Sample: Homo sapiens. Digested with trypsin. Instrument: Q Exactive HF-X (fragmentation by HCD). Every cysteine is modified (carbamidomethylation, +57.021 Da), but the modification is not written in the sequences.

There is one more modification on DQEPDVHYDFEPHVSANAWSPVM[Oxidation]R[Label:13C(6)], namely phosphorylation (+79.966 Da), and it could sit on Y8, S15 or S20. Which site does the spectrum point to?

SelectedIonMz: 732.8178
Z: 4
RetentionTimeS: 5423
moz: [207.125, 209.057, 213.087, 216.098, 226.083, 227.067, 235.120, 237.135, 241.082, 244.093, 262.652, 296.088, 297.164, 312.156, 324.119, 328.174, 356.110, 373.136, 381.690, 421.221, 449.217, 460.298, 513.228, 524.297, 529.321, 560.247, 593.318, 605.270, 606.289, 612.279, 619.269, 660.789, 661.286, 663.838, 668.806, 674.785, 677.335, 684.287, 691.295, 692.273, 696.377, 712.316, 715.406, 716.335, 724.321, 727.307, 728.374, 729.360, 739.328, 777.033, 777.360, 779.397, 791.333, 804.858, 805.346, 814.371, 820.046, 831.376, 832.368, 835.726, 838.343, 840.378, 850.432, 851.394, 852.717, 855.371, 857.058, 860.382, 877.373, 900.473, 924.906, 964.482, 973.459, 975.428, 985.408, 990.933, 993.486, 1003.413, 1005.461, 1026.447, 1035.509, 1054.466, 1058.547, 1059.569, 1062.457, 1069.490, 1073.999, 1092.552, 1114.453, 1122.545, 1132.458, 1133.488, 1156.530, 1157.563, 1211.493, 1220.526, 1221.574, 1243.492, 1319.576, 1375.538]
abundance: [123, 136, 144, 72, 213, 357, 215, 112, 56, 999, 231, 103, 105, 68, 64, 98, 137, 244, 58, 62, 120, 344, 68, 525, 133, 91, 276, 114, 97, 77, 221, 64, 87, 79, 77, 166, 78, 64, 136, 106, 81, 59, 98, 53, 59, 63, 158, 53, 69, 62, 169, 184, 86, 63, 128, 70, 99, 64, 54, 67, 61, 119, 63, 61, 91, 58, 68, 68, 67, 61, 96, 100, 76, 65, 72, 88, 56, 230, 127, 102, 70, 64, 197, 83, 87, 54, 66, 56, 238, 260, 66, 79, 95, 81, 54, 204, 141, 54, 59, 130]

Localized to S20: DQEPDVHYDFEPHVSANAWS[Phospho]PVM[Oxidation]R[Label:13C(6)]. For y5 at 691.295, b17++ at 990.933 and b18++ at 1026.447, S20 gives a match and placement on S15 gives none. y5 at 691.295, y13++ at 777.360 and y10 at 1220.526 can be explained by S20 but not by Y8.

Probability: 99%
Labelled peaks: 207.125 is int. PH-CO, 213.087 is int. PD, 216.098 is a2, 226.083 is b2-H2O, 227.067 is b2-NH3, 235.120 is int. PH, 237.135 is int. VH, 244.093 is b2, 262.652 is y4++, 297.164 is y5-H3PO4++, 312.156 is int. PDV, 328.174 is y2, 356.110 is b3-NH3, 373.136 is b3, 421.221 is int. PHVS, 449.217 is int. PDVH, 460.298 is y4-CH4SO, 524.297 is y4, 593.318 is y5-H3PO4, 612.279 is int. PDVHY, 684.287 is b6, 691.295 is y5, 727.307 is int. PDVHYD, 728.374 is y13-H3PO4++, 777.360 is y13++, 779.397 is y6-H3PO4, 805.346 is b13++, 850.432 is y7-H3PO4, 852.717 is y21+++, 877.373 is y6, 924.906 is b16-H2O++, 964.482 is y8-H3PO4, 990.933 is b17++, 1005.461 is y17-H3PO4++, 1026.447 is b18++, 1035.509 is y9-H3PO4, 1054.466 is y17++, 1062.457 is y8, 1069.490 is y9-CH4SO, 1073.999 is y18-H3PO4++, 1114.453 is y18-NH3++, 1122.545 is y10-H3PO4, 1133.488 is y9, 1156.530 is y10-CH4SO, 1220.526 is y10, 1319.576 is y11, 1375.538 is b11